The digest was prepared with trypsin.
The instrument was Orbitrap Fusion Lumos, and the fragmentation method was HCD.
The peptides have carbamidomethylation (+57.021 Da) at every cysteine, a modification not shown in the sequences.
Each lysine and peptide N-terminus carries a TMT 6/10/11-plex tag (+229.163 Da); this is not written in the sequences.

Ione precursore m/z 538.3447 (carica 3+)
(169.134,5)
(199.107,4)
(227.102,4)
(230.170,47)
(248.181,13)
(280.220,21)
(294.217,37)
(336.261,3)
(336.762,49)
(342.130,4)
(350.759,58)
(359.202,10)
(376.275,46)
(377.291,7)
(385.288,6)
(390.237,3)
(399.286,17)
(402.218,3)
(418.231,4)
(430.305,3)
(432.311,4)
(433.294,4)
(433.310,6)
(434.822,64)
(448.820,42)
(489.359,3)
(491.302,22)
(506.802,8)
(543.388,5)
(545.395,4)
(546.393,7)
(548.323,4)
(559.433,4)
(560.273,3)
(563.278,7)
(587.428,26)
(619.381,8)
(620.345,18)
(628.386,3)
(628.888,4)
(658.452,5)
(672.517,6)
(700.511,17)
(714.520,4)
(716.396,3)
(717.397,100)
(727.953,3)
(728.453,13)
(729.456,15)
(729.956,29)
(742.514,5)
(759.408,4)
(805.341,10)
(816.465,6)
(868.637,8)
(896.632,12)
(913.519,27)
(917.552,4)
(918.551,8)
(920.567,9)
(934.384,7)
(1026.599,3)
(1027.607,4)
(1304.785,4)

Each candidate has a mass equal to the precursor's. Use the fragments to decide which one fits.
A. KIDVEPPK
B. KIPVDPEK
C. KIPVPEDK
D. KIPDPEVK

Best fit: C
Matched b and y ions by option: 8 for A, 14 for B, 16 for C and 10 for D.

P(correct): 0.99
Peak annotations: internal PE-28 at 199.107, internal PE at 227.102, whole tag at 230.170, b1^2 at 294.217, internal PED at 342.130, b2^2 at 350.759, y4^2 at 359.202, y1 at 376.275, b3^2 at 399.286, b4^2 at 448.820, y2 at 491.302, a1 at 559.433, b1 at 587.428, b7^2 at 619.381, y3 at 620.345, a2 at 672.517, b2 at 700.511, y4 at 717.397, y5 at 816.465, a4 at 868.637, b4 at 896.632, y6 at 913.519, y7 at 1026.599, y7+i at 1027.607